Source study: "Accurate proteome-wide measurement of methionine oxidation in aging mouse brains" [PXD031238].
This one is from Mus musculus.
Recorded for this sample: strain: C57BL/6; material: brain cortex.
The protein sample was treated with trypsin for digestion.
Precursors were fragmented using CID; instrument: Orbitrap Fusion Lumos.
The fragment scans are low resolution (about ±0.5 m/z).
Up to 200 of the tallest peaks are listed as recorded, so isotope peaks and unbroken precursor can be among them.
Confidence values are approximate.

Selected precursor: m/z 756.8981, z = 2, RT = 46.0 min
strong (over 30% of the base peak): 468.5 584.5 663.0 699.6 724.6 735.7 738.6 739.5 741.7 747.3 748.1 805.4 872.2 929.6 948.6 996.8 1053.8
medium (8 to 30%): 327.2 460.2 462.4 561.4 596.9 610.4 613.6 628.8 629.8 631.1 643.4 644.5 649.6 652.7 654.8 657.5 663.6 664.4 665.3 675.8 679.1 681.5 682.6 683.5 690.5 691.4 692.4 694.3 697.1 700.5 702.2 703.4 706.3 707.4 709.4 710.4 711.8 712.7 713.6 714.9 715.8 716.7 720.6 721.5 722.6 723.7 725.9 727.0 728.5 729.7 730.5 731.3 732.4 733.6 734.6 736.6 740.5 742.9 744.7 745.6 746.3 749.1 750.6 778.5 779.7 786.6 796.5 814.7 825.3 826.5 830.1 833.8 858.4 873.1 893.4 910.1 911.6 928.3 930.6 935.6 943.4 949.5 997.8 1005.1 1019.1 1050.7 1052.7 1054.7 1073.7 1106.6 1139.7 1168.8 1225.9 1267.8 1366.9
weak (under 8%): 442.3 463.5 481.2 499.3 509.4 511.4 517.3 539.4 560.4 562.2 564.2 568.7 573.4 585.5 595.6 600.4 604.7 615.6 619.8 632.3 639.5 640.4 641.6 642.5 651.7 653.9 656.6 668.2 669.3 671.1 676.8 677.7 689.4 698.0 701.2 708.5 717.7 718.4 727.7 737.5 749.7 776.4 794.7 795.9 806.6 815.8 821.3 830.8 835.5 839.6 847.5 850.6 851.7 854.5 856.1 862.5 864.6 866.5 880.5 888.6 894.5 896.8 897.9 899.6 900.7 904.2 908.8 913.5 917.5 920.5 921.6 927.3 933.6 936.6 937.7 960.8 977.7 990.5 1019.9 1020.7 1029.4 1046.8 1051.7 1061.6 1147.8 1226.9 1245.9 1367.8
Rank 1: TSVGDGPLSDPIQVK
How sure: high
Could also be: nothing close
Formula: C65H109N17O24
Theoretical neutral mass: 1511.7831 Da
Bond coverage: 12 of 14
Measured neutral mass: 1511.782 Da
Order not fixed by the main ion series: T1-S2, P11-I12
Peaks accounted for:
- 584.5: y5
- 699.6: y6
- 786.6: y7
- 899.6: y8
- 996.8: y9
- 1053.8: y10
- 1168.8: y11
- 1225.9: y12
- 613.6: y12(2+)
- 663.0: y13(2+)
- 517.3: b6
- 929.6: b10
- 1139.7: b12
- 1267.8: b13
- 1366.9: b14
- 681.5: y6-H2O
- 327.2: b4-H2O
- 442.3: b5-H2O
- 499.3: b6-H2O
- 796.5: b9-H2O
- 911.6: b10-H2O
- 748.1: p-H2O(2+)
- 585.5: y5 isotope
- 700.5: y6 isotope
- 930.6: b10 isotope
- 997.8: y9 isotope
- 1054.7: y10 isotope
- 1226.9: y12 isotope
- 1367.8: b14 isotope